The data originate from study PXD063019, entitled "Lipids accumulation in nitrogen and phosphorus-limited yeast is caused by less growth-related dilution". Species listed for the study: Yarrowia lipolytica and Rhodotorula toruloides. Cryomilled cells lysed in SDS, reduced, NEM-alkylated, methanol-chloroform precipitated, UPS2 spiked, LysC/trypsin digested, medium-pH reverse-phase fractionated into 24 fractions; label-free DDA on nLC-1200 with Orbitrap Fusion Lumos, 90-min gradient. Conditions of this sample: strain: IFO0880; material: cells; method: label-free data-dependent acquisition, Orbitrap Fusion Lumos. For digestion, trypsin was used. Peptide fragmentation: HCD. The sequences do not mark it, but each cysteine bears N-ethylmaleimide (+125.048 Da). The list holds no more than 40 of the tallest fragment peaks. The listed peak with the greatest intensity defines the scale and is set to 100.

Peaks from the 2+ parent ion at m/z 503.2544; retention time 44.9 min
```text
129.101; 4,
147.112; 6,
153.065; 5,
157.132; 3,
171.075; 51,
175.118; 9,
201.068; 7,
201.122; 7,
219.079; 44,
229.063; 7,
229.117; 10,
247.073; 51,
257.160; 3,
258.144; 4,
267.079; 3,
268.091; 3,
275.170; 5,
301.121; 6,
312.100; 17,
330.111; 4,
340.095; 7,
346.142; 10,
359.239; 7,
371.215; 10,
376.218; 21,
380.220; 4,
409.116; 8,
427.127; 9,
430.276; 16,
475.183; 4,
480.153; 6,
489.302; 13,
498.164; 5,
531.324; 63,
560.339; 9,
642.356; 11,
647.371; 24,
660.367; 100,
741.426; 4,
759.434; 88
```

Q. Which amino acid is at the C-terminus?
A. The residue is arginine (R).

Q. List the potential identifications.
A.
- N[+0.9840]MVETAAIR (98%)

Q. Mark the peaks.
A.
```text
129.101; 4 unknown,
147.112; 6 unknown,
153.065; 5 unknown,
157.132; 3 unknown,
171.075; 51 unknown,
175.118; 9 y1,
201.068; 7 unknown,
201.122; 7 int. VE-CO,
219.079; 44 a2,
229.063; 7 b2-H2O,
229.117; 10 int. VE,
247.073; 51 b2,
257.160; 3 y5-H2O++,
258.144; 4 unknown,
267.079; 3 unknown,
268.091; 3 unknown,
275.170; 5 unknown,
301.121; 6 unknown,
312.100; 17 unknown,
330.111; 4 unknown,
340.095; 7 unknown,
346.142; 10 b3,
359.239; 7 y3,
371.215; 10 y7-H2O++,
376.218; 21 unknown,
380.220; 4 y7++,
409.116; 8 unknown,
427.127; 9 unknown,
430.276; 16 y4,
475.183; 4 b4,
480.153; 6 unknown,
489.302; 13 unknown,
498.164; 5 unknown,
531.324; 63 y5,
560.339; 9 unknown,
642.356; 11 y6-H2O,
647.371; 24 unknown,
660.367; 100 y6,
741.426; 4 y7-H2O,
759.434; 88 y7
```

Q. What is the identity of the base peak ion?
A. m/z 660.367 is y6: the last 6 residues (ETAAIR), charge 1+.

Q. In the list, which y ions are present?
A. y1, y3, y4, y5, y6 and y7.

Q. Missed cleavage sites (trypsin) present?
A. It has none.